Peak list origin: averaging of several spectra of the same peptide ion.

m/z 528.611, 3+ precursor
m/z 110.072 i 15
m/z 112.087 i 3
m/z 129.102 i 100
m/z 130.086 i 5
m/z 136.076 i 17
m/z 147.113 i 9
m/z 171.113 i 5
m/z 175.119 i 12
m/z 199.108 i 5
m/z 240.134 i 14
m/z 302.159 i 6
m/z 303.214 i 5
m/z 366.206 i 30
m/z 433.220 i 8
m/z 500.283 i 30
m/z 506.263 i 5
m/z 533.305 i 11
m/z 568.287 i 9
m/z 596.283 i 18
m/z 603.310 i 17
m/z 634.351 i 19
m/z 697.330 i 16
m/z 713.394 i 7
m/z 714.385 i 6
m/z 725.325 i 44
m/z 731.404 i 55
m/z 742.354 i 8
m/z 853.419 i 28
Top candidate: REFYEKPTTERK [very high]
Mods: none | Calculated mass: 1582.8104 Da | Bonds covered: 8 of 11 | From protein: Small ribosomal subunit protein bS21 (rpsU, P68679) | Species: Escherichia coli | Order taken from the database: R1-F3, T9-E10
What each peak is:
112.087 → imm R-NH3
129.102 → y1-H2O
130.086 → y1-NH3
136.076 → imm Y
147.113 → y1
171.113 → int(PT-CO)
199.108 → int(PT)
303.214 → y2
366.206 → y6++
433.220 → b3
533.305 → y4
568.287 → a4
596.283 → b4
634.351 → y5
697.330 → a5
713.394 → y6-H2O
725.325 → b5
731.404 → y6
853.419 → b6

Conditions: In terms of species, the sample is from Escherichia coli. Fragmentation = HCD.